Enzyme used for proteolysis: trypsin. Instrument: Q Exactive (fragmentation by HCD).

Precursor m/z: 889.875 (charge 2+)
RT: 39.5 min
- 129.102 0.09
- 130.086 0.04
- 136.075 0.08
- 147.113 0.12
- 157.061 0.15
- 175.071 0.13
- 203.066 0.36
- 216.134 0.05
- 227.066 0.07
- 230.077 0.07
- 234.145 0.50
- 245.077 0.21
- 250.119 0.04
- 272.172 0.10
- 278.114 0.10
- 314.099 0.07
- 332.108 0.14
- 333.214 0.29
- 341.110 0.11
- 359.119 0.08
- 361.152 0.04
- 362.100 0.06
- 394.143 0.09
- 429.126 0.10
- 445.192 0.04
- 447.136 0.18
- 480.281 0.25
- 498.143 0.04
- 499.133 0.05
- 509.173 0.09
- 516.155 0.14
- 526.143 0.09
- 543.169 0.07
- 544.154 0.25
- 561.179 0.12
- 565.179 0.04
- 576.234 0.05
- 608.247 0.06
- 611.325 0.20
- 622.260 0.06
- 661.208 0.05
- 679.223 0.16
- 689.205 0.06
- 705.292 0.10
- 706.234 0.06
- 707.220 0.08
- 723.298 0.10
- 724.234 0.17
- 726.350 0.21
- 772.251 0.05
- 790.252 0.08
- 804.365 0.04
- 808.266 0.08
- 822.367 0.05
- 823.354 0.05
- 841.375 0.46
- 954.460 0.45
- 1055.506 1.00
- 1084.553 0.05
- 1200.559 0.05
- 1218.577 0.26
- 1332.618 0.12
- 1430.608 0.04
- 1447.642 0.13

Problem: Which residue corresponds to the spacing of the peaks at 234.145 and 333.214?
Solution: The gap comes to 99.069. The residue that fits is valine (V), residue mass 99.068.

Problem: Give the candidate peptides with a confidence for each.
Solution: SDEDNYTLDDMFVSK
Assignment confidence: secure

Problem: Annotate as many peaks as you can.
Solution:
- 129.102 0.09 y(1)-H2O
- 130.086 0.04 y(1)-NH3
- 136.075 0.08 imm Y
- 147.113 0.12 y(1)
- 157.061 0.15 unassigned
- 175.071 0.13 a(2)
- 203.066 0.36 b(2)
- 216.134 0.05 y(2)-H2O
- 227.066 0.07 int DE-H2O
- 230.077 0.07 int DN
- 234.145 0.50 y(2)
- 245.077 0.21 int DE
- 250.119 0.04 int NY-CO
- 272.172 0.10 unassigned
- 278.114 0.10 int NY
- 314.099 0.07 b(3)-H2O
- 332.108 0.14 b(3)
- 333.214 0.29 y(3)
- 341.110 0.11 int EDN-H2O
- 359.119 0.08 int EDN
- 361.152 0.04 unassigned
- 362.100 0.06 int DDM
- 394.143 0.09 int DMF
- 429.126 0.10 b(4)-H2O
- 445.192 0.04 int TLDD
- 447.136 0.18 b(4)
- 480.281 0.25 y(4)
- 498.143 0.04 unassigned
- 499.133 0.05 unassigned
- 509.173 0.09 int DDMF
- 516.155 0.14 unassigned
- 526.143 0.09 unassigned
- 543.169 0.07 b(5)-H2O
- 544.154 0.25 b(5)-NH3
- 561.179 0.12 b(5)
- 565.179 0.04 unassigned
- 576.234 0.05 unassigned
- 608.247 0.06 unassigned
- 611.325 0.20 y(5)
- 622.260 0.06 unassigned
- 661.208 0.05 unassigned
- 679.223 0.16 unassigned
- 689.205 0.06 unassigned
- 705.292 0.10 unassigned
- 706.234 0.06 b(6)-H2O
- 707.220 0.08 b(6)-NH3
- 723.298 0.10 unassigned
- 724.234 0.17 unassigned
- 726.350 0.21 y(6)
- 772.251 0.05 unassigned
- 790.252 0.08 unassigned
- 804.365 0.04 unassigned
- 808.266 0.08 b(7)-NH3
- 822.367 0.05 unassigned
- 823.354 0.05 unassigned
- 841.375 0.46 y(7)
- 954.460 0.45 y(8)
- 1055.506 1.00 y(9)
- 1084.553 0.05 unassigned
- 1200.559 0.05 y(10)-H2O
- 1218.577 0.26 y(10)
- 1332.618 0.12 y(11)
- 1430.608 0.04 y(12)-NH3
- 1447.642 0.13 y(12)